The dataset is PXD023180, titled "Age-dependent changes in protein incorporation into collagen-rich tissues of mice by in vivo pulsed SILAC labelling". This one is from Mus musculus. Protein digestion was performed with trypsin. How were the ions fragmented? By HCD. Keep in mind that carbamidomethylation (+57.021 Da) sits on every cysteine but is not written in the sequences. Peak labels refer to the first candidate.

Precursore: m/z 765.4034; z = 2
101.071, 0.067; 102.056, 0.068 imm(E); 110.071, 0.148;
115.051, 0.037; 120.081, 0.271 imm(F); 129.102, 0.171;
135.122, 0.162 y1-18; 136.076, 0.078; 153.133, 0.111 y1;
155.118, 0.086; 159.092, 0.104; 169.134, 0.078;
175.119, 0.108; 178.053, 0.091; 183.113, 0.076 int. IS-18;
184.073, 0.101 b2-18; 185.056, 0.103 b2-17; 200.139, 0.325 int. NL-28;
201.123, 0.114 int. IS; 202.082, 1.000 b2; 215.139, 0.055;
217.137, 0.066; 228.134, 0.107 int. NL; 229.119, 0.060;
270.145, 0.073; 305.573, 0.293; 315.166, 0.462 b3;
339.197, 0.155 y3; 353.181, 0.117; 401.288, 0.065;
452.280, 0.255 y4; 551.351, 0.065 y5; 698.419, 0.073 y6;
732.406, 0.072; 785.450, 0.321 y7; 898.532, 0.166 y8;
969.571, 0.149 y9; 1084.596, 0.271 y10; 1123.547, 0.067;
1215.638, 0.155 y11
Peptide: SNLMDAISFVLGEK(+6), 0.99
Monoisotopic mass: 1528.7903 Da | Intensity explained: 71% | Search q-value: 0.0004 | From protein: Structural maintenance of chromosomes protein 1A (Smc1a, Q9CU62) | Order not fixed by the main ion series: S1-N2, G12-E13